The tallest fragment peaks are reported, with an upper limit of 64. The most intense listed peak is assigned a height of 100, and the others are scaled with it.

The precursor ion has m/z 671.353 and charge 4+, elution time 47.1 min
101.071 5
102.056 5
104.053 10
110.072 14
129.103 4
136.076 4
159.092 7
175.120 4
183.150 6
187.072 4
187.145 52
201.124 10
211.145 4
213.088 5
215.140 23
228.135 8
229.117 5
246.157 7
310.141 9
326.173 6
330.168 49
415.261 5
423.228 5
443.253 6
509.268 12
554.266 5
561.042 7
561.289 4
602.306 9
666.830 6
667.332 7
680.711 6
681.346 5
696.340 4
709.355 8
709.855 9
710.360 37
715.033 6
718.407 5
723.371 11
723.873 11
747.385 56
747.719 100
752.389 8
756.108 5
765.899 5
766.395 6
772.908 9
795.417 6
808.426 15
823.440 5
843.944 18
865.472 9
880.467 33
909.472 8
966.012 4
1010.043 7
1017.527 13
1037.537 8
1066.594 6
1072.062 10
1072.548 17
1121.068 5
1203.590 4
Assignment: TLDLPPDLMAAVLEWHGLPTHEAR
Estimated confidence: 99%
Could also be: none
PTMs: none
Calculated mass: 2681.3636 Da
Matched intensity: 80%
Bond coverage: 18 of 23
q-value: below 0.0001
Source protein: Uncharacterized protein (DVU_0975, Q72DF4)
Protein's organism: Nitratidesulfovibrio vulgaris
Residues the ladder does not order: T1-L2, P6-D7, P19-E22
Annotated peaks:
747.719: y20^3+ isotope
747.385: y20^3+
187.145: a2
330.168: b3
710.360: y6
880.467: y8
215.140: b2
843.944: y15^2+
808.426: y14^2+
110.072: immonium H
1017.527: y9
509.268: y9^2+
723.873: y12^2+ isotope
723.371: y12^2+
201.124: int LD-28
104.053: immonium M
310.141: int PPD
865.472: b8
602.306: y10^2+
772.908: y13^2+
909.472: y16^2+
752.389: b7
246.157: y2
159.092: immonium W
667.332: y11^2+ isotope
183.150: int LP-28
666.830: y11^2+
715.033: y19^3+
443.253: b4
326.173: int DLP
229.117: int LD
423.228: int DLPP
415.261: a4
823.440: y7
213.088: int PD
554.266: int PPDLM
102.056: immonium E
966.012: y17^2+
211.145: int LP
175.120: y1

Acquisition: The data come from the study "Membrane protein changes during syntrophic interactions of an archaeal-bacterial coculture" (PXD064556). Species listed for the study: Nitratidesulfovibrio vulgaris str. Hildenborough and Methanococcus maripaludis S2. The sample: material: whole cells; medium: CCMA medium, anaerobic, 37 °C; time: stationary phase. The enzyme used for digestion was trypsin. These are HCD spectra acquired on Orbitrap Exploris 480.